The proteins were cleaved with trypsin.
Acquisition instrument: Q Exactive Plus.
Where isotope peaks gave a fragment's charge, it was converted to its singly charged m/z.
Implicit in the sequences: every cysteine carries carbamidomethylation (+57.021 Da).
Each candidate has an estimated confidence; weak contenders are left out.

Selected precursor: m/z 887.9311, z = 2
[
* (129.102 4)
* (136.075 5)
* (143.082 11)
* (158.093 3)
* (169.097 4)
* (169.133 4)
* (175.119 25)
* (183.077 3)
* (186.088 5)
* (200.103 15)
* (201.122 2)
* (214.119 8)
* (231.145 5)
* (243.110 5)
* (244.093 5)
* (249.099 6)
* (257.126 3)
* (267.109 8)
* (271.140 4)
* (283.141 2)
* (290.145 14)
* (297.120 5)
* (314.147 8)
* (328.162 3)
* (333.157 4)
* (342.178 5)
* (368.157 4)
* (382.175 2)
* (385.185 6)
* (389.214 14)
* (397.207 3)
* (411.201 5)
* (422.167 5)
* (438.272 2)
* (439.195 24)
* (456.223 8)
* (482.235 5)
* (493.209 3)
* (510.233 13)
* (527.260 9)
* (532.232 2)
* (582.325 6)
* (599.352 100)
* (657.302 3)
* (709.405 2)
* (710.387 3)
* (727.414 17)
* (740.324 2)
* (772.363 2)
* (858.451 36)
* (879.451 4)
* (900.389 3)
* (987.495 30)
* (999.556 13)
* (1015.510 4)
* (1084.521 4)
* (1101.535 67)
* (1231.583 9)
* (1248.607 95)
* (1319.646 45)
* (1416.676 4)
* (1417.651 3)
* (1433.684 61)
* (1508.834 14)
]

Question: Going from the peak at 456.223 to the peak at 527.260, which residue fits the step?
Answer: The residue mass of alanine (A) is 71.037, which matches the gap of 71.037.

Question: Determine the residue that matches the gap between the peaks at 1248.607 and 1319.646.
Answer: The residue matching the gap of 71.039 is alanine (A), residue mass 71.037.

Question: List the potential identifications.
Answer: AAAQNAFNEMQPIVDR - 0.99

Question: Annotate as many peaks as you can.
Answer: 175.119 y1, 290.145 y2, 389.214 y3, 599.352 y5, 727.414 y6, 858.451 y7, 987.495 y8, 1101.535 y9, 1248.607 y10, 1319.646 y11, 1433.684 y12, 143.082 b2, 214.119 b3, 342.178 b4, 456.223 b5, 527.260 b6, 158.093 y1-NH3, 582.325 y5-NH3, 709.405 y6-H2O, 710.387 y6-NH3, 1084.521 y9-NH3, 1231.583 y10-NH3, 1416.676 y12-NH3, 772.363 y13-H2O²⁺, 439.195 b5-NH3, 510.233 b6-NH3, 657.302 b7-NH3, 900.389 b9-NH3, 186.088 internal NA, 200.103 internal AQ, 243.110 internal QN, 244.093 internal NE, 271.140 internal AAQ, 314.147 internal AQN, 333.157 internal NAF, 385.185 internal AAQN, 438.272 internal QPIV

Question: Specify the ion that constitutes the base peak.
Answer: The ion y5 accounts for m/z 599.352: the last 5 residues (PIVDR), charge 1+.

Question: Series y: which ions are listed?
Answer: y1, y2, y3, y5, y6, y7, y8, y9, y10, y11 and y12.

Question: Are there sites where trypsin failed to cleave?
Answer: No, none.

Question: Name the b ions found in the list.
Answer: b2, b3, b4, b5 and b6.